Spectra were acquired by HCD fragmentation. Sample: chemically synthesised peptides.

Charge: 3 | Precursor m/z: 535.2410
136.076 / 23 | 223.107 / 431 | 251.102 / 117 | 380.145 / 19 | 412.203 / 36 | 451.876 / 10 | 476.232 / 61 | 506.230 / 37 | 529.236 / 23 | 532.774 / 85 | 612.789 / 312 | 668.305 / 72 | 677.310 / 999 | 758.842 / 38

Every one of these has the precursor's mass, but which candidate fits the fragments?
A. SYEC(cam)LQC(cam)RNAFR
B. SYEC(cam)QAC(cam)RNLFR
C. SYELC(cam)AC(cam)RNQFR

Selected: A, SYEC(cam)LQC(cam)RNAFR. Tally of matched b and y ions: 8 for A, 6 for B and 6 for C.

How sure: 99%
Explained peaks: immonium Y at 136.076, a2 at 223.107, b2 at 251.102, b3 at 380.145, y6(2+) at 412.203, y10(3+) at 451.876, y7(2+) at 476.232, y11(3+) at 506.230, precursor-H2O(3+) at 529.236, y8(2+) at 532.774, y9(2+) at 612.789, y10-H2O(2+) at 668.305, y10(2+) at 677.310, y11(2+) at 758.842